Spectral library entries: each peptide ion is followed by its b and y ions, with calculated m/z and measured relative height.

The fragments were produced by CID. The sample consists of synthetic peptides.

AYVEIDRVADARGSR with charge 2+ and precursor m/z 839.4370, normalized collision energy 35
235.108 0.001 b2+
262.151 0.003 y2+
319.172 0.027 y3+
334.176 0.006 b3+
416.225 0.041 y8++
424.219 0.002 b7++
463.219 0.014 b4+
473.753 0.011 b8++
475.274 0.006 y4+
494.276 0.292 y9++
546.311 0.490 y5+
551.789 0.004 y10++
566.785 0.001 b10++
576.303 0.008 b5+
602.304 0.002 b11++
608.331 0.051 y11++
661.338 0.018 y6+
680.354 0.020 b12++
691.330 0.024 b6+
708.865 0.032 b13++
722.387 0.007 y13++
732.375 0.007 y7+
752.381 0.596 b14++
803.918 0.049 y14++
847.431 0.019 b7+
946.499 0.014 b8+
987.544 0.014 y9+
1017.536 0.035 b9+
1102.571 0.001 y10+
1132.563 1.000 b10+
1203.600 0.009 b11+
1344.698 0.001 y12+
1359.702 0.021 b12+
1416.723 0.022 b13+
1443.766 0.002 y13+
1503.755 0.017 b14+

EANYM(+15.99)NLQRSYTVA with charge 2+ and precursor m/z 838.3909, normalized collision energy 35
290.171 0.046 y3+
315.130 0.014 b3+
453.234 0.039 y4+
469.259 0.001 y8++
478.193 0.013 b4+
526.280 0.010 y9++
540.266 0.033 y5+
568.761 0.050 b9++
599.798 0.016 y10++
612.277 0.082 b10++
625.229 0.041 b5+
681.330 0.031 y11++
693.809 0.475 b11++
696.367 0.226 y6+
738.351 0.077 y12++
739.272 0.036 b6+
744.333 1.000 b12++
773.870 0.012 y13++
793.867 0.727 b13++
824.426 0.109 y7+
852.356 0.031 b7+
937.510 0.047 y8+
980.414 0.105 b8+
1051.553 0.079 y9+
1136.515 0.232 b9+
1198.589 0.042 y10+
1223.547 0.147 b10+
1361.652 0.029 y11+
1386.611 0.465 b11+
1475.695 0.003 y12+
1487.658 0.061 b12+

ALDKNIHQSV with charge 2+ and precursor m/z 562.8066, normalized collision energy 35
185.128 0.043 b2+
205.118 0.022 y2+
292.164 0.004 y5++
300.155 0.050 b3+
333.177 0.118 y3+
349.185 0.002 y6++
396.722 0.081 b7++
413.233 0.065 y7++
428.250 0.034 b4+
460.751 1.000 b8++
470.236 0.517 y4+
470.746 0.517 y8++
504.267 0.574 b9++
527.288 0.078 y9++
542.293 0.049 b5+
583.320 0.047 y5+
655.377 0.297 b6+
697.363 0.151 y6+
792.436 0.583 b7+
825.458 0.056 y7+
920.495 0.043 b8+
940.485 0.214 y8+
1007.527 0.002 b9+
1053.569 0.001 y9+

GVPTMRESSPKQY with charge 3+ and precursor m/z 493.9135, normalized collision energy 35
157.097 0.057 b2+
182.081 0.016 y1+
254.150 0.002 b3+
268.147 0.007 y4++
310.140 0.010 y2+
321.673 0.003 b6++
355.179 0.005 y6++
355.198 0.005 b4+
386.195 0.005 b7++
419.701 0.001 y7++
429.711 0.018 b8++
438.235 0.004 y3+
473.227 0.048 b9++
521.753 0.001 b10++
535.287 0.035 y4+
563.271 0.021 y9++
585.800 0.007 b11++
613.795 0.036 y10++
622.320 0.011 y5+
642.339 0.002 b6+
649.830 0.081 b12++
662.322 1.000 y11++
709.352 0.011 y6+
771.382 0.001 b7+
838.394 0.002 y7+
858.414 0.001 b8+
945.446 0.001 b9+
1170.594 0.001 b11+

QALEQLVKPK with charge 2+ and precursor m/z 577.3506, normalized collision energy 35
200.103 0.096 b2+
244.166 0.932 y2+
313.187 0.177 b3+
356.739 0.042 y6++
372.261 1.000 y3+
421.261 0.044 y7++
442.230 0.114 b4+
471.329 0.383 y4+
477.803 0.178 y8++
504.298 0.109 b9++
513.321 0.157 y9++
584.413 0.268 y5+
683.372 0.143 b6+
712.472 0.504 y6+
782.441 0.577 b7+
841.514 0.478 y7+
910.536 0.273 b8+
954.598 0.471 y8+
1007.588 0.038 b9+
1025.635 0.070 y9+

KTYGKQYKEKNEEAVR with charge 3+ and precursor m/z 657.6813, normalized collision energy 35
230.150 0.010 b2+
274.187 0.004 y2+
345.224 0.045 y3+
353.698 0.001 b6++
359.180 0.001 y6++
393.213 0.004 b3+
423.227 0.044 y7++
435.229 0.001 b7++
450.235 0.014 b4+
474.267 0.064 y4+
487.749 0.027 y8++
499.277 0.036 b8++
551.796 0.034 y9++
563.798 0.059 b9++
578.330 0.030 b5+
603.310 0.107 y5+
627.846 0.115 b10++
633.328 0.058 y10++
684.867 0.004 b11++
697.357 0.037 y11++
706.388 0.004 b6+
717.353 0.237 y6+
749.388 0.038 b12++
761.405 0.068 y12++
789.915 0.131 y13++
813.910 0.053 b13++
845.448 0.093 y7+
849.428 0.013 b14++
869.452 0.024 b7+
871.447 0.674 y14++
898.963 0.092 b15++
921.971 1.000 y15++
974.490 0.087 y8+
997.547 0.023 b8+
1102.585 0.020 y9+
1126.589 0.026 b9+
1254.684 0.002 b10+
1265.648 0.014 y10+
1393.707 0.004 y11+

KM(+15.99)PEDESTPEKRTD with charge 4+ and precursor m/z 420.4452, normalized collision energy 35
134.045 0.002 y1+
196.100 0.001 y3++
216.782 0.010 y5+++
235.092 0.001 y2+
249.133 0.006 y6+++
251.620 0.407 b4++
260.148 0.018 y4++
276.138 0.209 b2+
282.815 0.015 y7+++
309.134 0.333 b5++
311.826 0.031 y8+++
324.669 0.009 y5++
354.840 0.108 y9+++
373.190 0.590 b3+
373.196 0.590 y6++
373.655 0.590 b6++
391.194 0.049 y3+
393.183 0.416 y10+++
423.719 0.033 y7++
436.197 0.009 y11+++
467.235 1.000 y8++
467.695 0.588 b8++
468.548 0.302 y12+++
482.229 0.001 b12+++
502.233 0.198 b4+
515.912 0.009 b13+++
516.221 0.009 b9++
517.560 0.008 y13+++
519.289 0.019 y4+
531.757 0.677 y9++
580.742 0.251 b10++
589.270 0.535 y10++
617.260 0.116 b5+
644.790 0.043 b11++
648.331 0.008 y5+
702.318 0.001 y12++
745.384 0.006 y6+
746.303 0.014 b6+
833.335 0.001 b7+
934.382 0.001 b8+

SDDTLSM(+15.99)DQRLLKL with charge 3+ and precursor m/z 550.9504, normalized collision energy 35
187.144 0.004 y3++
203.066 0.077 b2+
260.197 0.016 y2+
318.093 0.049 b3+
321.737 0.005 y5++
373.281 0.023 y3+
385.766 0.069 y6++
419.141 0.052 b4+
443.279 0.053 y7++
486.365 0.054 y4+
516.797 0.075 y8++
532.225 0.157 b5+
560.313 0.232 y9++
583.243 0.011 b10++
616.855 0.356 y10++
619.257 0.015 b6+
639.785 0.013 b11++
642.466 0.003 y5+
667.379 0.277 y11++
696.327 0.016 b12++
724.893 1.000 y12++
760.375 0.059 b13++
766.292 0.005 b7+
770.525 0.027 y6+
782.406 0.072 y13++
881.319 0.016 b8+
885.552 0.004 y7+
1009.378 0.001 b9+
1119.619 0.001 y9+
1165.479 0.001 b10+
1278.563 0.001 b11+
1391.647 0.003 b12+